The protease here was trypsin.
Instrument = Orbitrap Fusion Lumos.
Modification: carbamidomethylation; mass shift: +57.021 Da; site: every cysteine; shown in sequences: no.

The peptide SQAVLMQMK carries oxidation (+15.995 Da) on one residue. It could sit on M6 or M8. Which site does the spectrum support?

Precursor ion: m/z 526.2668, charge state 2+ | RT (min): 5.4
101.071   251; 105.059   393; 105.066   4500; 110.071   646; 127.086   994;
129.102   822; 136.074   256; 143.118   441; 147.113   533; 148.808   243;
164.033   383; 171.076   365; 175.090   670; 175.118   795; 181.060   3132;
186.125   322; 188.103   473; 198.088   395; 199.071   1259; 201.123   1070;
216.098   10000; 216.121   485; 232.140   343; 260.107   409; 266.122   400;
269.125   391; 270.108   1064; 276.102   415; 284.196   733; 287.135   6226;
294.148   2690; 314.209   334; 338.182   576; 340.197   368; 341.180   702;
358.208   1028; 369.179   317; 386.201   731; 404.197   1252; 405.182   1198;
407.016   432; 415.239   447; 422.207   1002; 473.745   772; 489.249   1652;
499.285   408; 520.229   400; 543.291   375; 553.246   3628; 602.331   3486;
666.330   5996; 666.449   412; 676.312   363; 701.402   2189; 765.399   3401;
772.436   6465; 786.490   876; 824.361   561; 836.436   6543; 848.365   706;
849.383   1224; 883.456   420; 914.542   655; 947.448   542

The peptide is SQAVLMQM[Oxidation]K, with the modification on M8. For y2 at 294.148 and y3 at 422.207, M8 gives a match and placement on M6 gives none.

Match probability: 99%
Assigned peaks: y1 = 147.113, y2 = 294.148, y3 = 422.207, y4 = 553.246, y5 = 666.330, y6 = 765.399, y7 = 836.436, b2 = 216.098, b3 = 287.135, b4 = 386.201, b5 = 499.285, y1-H2O = 129.102, y3-H2O = 404.197, y3-NH3 = 405.182, y4-CH4SO = 489.249, y5-CH4SO = 602.331, y6-CH4SO = 701.402, y7-CH4SO = 772.436, b2-H2O = 198.088, b2-NH3 = 199.071, b3-H2O = 269.125, b3-NH3 = 270.108, b4-NH3 = 369.179, a2 = 188.103, a4 = 358.208, int. MQ = 260.107, int. QM[Oxidation] = 276.102, int. AVL = 284.196, int. AVLM = 415.239, int. LMQM[Oxidation] = 520.229, immonium Q = 101.071